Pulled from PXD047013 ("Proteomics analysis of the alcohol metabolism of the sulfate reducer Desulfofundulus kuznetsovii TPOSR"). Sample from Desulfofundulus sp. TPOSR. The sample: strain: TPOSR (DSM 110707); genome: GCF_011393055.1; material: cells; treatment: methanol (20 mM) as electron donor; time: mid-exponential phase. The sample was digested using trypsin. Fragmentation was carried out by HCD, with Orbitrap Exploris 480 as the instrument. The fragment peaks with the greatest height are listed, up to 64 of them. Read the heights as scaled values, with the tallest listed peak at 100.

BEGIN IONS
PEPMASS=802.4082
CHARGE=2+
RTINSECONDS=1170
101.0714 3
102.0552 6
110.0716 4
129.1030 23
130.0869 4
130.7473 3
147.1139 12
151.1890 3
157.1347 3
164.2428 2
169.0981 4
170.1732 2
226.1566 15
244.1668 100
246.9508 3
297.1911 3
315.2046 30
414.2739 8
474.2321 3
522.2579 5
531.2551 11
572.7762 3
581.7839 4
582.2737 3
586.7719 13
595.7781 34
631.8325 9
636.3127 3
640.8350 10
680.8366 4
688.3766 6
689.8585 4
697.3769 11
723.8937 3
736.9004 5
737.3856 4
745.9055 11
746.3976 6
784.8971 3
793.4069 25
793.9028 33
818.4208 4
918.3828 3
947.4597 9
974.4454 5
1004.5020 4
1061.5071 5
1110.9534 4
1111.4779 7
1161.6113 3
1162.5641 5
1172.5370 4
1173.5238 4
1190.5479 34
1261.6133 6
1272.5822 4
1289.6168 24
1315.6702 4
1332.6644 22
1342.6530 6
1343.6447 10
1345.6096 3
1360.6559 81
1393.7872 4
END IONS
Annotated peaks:
- 101.07: a1
- 102.06: immonium E
- 129.10: y1-H2O
- 130.09: y1-NH3
- 147.11: y1
- 169.10: AP internal
- 226.16: y2-H2O
- 244.17: y2
- 297.19: y3-H2O
- 315.20: y3
- 414.27: y4
- 474.23: b8++
- 531.26: b9++
- 586.77: b10-H2O++
- 595.78: b10++
- 636.31: b11-H2O++
- 680.84: b12++
- 793.41: parent-H2O++
- 793.90: parent-NH3++
- 818.42: b7
- 947.46: b8
- 1004.50: y9
- 1061.51: b9
- 1172.54: b10-H2O
- 1173.52: b10-NH3
- 1190.55: b10
- 1272.58: b11-NH3
- 1289.62: b11
- 1332.66: a12
- 1342.65: b12-H2O
- 1360.66: b12
Peptide call: QTVRDFAENEVAPK
Estimated probability: 90%
Also possible: none
PTMs: none
Precursor error: +1.0 ppm
Intensity explained: 77%
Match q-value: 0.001
From protein: Acyl-CoA dehydrogenase (SAMN02745219_03186, A0A1M6LLM1)
Precursor neutral mass: 1602.802 Da
Order not shown by the fragments: Q1-D5, F6-A7